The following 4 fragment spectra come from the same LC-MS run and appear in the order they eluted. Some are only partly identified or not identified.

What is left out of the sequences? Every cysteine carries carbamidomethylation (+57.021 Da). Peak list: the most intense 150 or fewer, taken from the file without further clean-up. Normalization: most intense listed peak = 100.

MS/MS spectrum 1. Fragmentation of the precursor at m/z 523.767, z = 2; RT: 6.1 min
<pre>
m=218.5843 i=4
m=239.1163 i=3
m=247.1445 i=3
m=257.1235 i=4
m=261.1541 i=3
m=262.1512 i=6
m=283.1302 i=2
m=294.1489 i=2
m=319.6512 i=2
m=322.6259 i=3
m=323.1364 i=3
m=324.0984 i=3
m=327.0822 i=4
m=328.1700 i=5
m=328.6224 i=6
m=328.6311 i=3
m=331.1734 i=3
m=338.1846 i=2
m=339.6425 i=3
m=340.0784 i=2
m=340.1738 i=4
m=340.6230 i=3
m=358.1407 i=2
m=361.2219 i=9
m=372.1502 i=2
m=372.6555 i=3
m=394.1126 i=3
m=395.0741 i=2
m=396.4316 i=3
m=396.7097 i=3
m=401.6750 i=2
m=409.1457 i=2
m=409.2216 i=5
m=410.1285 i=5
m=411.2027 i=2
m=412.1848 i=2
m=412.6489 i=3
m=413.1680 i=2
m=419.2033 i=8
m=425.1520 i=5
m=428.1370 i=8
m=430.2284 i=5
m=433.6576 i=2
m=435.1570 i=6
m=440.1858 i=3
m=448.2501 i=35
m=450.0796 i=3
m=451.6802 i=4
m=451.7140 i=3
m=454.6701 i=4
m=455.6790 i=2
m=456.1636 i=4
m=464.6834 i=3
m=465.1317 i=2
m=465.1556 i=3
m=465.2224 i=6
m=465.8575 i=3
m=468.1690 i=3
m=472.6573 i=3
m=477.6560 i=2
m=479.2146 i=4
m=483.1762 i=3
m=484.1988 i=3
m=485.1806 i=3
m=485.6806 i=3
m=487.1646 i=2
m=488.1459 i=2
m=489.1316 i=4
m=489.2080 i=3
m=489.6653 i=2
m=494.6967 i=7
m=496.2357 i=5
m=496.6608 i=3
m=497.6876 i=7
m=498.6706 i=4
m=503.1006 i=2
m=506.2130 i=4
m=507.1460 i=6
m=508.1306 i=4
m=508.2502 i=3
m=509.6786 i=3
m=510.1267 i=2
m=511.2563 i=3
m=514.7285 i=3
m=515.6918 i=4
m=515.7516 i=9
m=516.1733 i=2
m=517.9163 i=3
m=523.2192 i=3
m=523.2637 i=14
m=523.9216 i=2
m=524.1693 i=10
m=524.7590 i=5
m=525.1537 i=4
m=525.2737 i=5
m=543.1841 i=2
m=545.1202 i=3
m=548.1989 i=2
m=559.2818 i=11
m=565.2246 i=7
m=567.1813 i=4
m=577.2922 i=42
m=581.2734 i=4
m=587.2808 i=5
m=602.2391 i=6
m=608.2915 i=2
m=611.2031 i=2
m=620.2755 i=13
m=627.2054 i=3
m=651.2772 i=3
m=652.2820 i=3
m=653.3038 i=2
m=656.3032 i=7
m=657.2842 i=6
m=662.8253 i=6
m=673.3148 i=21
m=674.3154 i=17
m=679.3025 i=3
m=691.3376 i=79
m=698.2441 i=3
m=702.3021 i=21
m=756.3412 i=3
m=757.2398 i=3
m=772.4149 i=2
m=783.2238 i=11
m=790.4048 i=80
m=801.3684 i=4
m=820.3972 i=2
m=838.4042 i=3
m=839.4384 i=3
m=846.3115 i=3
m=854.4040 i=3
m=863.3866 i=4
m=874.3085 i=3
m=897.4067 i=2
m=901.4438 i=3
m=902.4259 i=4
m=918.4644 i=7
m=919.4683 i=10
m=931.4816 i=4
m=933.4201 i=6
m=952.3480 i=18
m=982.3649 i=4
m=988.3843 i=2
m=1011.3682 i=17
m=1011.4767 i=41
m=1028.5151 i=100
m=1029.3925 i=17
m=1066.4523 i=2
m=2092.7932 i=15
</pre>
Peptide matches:
1) QQVNDTVSR, 90%
Modifications: none; Calculated monoisotopic mass: 1045.5152 Da; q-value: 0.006; Neutral mass: 1045.519 Da; Stretches of unproven order: D5-T6, S8-R9
Fragment matches: 239.1163 b2-18, 257.1235 b2, 262.1512 y2, 338.1846 b3-18, 361.2219 y3, 559.2818 y5-18, 577.2922 y5, 691.3376 y6, 790.4048 y7, 854.4040 b8-18, 901.4438 y8-17, 918.4644 y8

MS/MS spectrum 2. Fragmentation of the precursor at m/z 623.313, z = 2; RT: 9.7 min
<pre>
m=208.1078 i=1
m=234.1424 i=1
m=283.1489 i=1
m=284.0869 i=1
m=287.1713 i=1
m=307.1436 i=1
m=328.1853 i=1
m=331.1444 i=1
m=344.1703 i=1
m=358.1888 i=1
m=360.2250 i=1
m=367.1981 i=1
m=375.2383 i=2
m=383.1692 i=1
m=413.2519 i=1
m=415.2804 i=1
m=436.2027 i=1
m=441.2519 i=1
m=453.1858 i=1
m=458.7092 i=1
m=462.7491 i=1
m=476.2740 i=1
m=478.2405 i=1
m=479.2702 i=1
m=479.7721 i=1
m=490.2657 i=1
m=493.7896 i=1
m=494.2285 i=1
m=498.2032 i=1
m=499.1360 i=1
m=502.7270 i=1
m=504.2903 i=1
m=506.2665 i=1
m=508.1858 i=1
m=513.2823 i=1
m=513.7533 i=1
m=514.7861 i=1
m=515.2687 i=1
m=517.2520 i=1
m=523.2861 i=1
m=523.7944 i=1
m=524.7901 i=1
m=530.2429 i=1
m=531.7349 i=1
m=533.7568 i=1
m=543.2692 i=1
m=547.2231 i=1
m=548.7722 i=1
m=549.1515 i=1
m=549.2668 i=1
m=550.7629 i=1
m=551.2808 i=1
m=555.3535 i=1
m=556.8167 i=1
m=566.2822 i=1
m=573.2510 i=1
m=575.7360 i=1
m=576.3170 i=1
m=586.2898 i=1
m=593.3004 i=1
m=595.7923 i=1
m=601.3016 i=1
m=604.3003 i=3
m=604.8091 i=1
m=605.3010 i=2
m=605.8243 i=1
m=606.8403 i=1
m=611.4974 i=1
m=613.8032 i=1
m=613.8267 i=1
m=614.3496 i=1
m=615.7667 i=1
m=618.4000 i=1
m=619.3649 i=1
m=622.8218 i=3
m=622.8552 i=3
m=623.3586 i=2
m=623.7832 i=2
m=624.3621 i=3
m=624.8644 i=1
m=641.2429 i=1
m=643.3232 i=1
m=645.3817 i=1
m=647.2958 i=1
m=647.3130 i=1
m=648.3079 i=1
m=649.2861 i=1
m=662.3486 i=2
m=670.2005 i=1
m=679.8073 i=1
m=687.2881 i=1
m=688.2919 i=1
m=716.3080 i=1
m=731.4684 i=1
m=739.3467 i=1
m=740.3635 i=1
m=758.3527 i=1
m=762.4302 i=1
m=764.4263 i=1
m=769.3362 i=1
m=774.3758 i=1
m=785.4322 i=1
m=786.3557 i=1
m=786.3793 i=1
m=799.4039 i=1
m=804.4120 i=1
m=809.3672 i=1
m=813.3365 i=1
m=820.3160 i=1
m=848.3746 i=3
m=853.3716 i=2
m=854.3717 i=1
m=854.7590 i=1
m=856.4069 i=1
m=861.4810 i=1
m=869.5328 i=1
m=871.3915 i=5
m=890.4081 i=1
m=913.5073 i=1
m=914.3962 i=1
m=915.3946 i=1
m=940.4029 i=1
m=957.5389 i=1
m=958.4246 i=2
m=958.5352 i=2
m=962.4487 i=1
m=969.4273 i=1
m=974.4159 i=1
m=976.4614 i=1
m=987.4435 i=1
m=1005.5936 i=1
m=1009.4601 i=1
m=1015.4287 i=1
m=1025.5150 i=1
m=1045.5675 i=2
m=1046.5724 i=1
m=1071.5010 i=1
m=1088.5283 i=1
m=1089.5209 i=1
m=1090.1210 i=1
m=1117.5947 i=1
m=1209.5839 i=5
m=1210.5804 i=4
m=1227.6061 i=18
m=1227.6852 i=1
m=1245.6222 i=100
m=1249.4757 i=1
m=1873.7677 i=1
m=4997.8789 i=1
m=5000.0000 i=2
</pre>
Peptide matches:
1) QLRDENDSLR, 90%
Modifications: none; Calculated monoisotopic mass: 1244.6109 Da; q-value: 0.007; Neutral mass: 1244.611 Da; Stretches of unproven order: Q1-R3
Fragment matches: 375.2383 y3, 436.2027 b7^2, 490.2657 y4, 494.2285 y8-17^2, 513.2823 b4, 586.2898 y5-18, 604.3003 y5, 605.3010 y5 iso1, 848.3746 y7, 871.3915 b7, 958.4246 b8, 987.4435 y8-17, 1071.5010 b9, 1245.6222 p

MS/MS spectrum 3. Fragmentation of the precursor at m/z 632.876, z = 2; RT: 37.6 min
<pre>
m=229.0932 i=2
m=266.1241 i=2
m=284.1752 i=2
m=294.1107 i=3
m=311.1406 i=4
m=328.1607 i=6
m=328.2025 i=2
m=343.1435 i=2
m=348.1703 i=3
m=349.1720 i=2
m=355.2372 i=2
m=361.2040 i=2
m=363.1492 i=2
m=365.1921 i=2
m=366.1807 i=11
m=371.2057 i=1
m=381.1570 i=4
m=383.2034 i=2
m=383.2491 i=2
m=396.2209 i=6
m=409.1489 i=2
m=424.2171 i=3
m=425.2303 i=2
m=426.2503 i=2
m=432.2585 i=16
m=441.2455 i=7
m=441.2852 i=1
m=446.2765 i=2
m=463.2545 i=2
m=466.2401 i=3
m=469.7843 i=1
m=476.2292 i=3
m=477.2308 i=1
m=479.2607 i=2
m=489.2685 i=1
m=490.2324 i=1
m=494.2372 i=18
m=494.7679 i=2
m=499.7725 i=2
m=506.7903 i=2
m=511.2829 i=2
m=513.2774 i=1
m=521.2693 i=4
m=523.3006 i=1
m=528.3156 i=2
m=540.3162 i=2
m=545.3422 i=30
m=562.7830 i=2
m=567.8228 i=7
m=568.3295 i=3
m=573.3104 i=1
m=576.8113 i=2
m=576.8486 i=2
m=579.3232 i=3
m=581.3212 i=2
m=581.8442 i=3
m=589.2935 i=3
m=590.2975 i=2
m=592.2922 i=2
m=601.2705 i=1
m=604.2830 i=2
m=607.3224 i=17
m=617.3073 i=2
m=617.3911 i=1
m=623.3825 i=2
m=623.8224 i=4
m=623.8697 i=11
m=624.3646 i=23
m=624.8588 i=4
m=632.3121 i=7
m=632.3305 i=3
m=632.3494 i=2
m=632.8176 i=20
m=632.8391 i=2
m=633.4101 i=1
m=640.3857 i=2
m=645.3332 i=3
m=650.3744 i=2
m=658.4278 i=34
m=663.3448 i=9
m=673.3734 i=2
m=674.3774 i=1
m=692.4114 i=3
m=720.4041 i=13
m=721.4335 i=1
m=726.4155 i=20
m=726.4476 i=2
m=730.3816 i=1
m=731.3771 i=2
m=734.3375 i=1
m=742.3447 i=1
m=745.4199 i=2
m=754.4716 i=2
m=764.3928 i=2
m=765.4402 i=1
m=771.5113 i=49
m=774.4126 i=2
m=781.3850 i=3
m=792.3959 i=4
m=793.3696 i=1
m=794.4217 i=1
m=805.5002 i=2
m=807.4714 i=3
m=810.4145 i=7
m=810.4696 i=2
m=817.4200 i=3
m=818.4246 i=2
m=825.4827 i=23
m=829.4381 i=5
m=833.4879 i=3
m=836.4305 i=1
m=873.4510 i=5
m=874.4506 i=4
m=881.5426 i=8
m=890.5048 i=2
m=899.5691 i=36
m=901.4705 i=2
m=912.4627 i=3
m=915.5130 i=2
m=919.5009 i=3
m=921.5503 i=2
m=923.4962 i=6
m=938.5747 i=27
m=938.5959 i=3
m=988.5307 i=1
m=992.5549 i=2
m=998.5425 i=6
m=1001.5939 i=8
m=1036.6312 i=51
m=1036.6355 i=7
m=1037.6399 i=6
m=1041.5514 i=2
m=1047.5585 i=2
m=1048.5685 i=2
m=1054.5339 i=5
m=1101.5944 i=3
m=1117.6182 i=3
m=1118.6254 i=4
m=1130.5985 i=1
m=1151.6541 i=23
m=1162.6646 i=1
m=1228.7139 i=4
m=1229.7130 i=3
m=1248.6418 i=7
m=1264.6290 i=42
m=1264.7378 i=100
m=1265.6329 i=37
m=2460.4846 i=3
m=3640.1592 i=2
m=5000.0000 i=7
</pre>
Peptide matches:
1) IDHQLIVGTIR, 75%
Neutral mass: 1263.737 Da
Fragment matches: 266.1241 int(HQ), 348.1703 b3-18, 349.1720 b3-18 iso1, 355.2372 int(QLI), 366.1807 b3, 441.2852 y8-18^2, 446.2765 y4, 466.2401 a4, 476.2292 b4-18, 477.2308 b4-18 iso1, 494.2372 b4, 528.3156 y5-17, 545.3422 y5, 567.8228 y10-17^2, 568.3295 y10-17^2 iso1, 579.3232 a5, 607.3224 b5, 623.8697 p-18^2, 624.3646 p-17^2, 658.4278 y6, 692.4114 a6, 720.4041 b6, 771.5113 y7, 899.5691 y8, 1036.6312 y9, 1037.6399 y9 iso1, 1151.6541 y10, 1264.7378 p

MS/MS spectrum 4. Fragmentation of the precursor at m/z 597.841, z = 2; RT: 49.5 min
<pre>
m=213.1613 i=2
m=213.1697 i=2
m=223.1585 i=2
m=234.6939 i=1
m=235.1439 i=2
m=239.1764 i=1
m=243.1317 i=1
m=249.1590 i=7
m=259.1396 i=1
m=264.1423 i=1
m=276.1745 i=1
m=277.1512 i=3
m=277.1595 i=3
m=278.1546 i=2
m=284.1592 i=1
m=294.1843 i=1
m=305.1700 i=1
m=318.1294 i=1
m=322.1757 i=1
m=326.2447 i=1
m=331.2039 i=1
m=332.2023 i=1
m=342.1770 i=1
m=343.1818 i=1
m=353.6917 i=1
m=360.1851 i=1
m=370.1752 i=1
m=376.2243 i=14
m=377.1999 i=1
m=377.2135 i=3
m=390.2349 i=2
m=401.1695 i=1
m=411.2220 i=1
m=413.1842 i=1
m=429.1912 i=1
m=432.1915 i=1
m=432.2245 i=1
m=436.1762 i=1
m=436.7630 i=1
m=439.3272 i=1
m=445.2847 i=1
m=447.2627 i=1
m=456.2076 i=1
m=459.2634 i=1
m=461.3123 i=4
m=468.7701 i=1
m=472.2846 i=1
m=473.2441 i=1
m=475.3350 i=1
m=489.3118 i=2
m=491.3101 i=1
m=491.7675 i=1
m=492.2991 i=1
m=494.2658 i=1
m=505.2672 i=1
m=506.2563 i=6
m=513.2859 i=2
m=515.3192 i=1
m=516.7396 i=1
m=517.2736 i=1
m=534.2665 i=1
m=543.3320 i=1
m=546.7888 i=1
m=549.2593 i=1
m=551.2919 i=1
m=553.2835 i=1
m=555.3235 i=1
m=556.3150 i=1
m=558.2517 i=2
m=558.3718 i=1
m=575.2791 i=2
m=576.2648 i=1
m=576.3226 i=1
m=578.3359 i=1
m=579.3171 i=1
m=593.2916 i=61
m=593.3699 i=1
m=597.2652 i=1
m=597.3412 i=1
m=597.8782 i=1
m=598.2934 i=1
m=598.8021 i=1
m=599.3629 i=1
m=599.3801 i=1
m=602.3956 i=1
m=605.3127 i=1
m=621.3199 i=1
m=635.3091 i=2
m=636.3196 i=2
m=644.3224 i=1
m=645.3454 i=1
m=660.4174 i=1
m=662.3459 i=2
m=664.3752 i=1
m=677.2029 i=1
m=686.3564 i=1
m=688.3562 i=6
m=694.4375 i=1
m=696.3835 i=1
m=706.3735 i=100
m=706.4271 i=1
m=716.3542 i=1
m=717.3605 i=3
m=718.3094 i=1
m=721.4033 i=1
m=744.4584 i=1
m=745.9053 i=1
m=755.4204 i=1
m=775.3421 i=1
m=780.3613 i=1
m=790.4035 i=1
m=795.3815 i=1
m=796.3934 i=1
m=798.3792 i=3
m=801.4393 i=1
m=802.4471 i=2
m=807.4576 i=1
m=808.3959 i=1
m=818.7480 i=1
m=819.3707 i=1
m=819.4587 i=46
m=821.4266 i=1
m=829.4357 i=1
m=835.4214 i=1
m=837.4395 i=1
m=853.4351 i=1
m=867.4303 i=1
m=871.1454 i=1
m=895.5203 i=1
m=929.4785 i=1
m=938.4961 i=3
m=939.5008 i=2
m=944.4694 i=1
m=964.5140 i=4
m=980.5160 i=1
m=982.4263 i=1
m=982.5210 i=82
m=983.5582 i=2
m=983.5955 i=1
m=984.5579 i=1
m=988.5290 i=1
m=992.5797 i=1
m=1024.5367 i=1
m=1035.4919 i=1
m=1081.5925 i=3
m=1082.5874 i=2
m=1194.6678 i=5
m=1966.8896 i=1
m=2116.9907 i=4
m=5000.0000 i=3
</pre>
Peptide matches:
1) LYIVLFDPSK, 70%
Neutral mass: 1193.667 Da
Fragment matches: 213.1613 int(IV), 249.1590 a2, 259.1396 b2-18, 277.1512 b2, 326.2447 int(IVL), 353.6917 y6^2, 376.2243 int(YIV), 390.2349 b3, 429.1912 y4-17, 461.3123 a4, 489.3118 b4, 575.2791 y5-18, 576.2648 y5-17, 593.2916 y5, 602.3956 b5, 688.3562 y6-18, 706.3735 y6, 1081.5925 y9, 1082.5874 y9 iso1, 1194.6678 p

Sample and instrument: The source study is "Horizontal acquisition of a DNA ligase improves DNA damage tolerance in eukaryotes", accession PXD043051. The sample under study is from Adineta vaga. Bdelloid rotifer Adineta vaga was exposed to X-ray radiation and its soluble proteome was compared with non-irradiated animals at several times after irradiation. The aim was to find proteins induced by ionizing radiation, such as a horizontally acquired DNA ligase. The sample: material: whole animal soluble protein extract. Cleavage enzyme: trypsin. Acquisition was done on timsTOF Pro.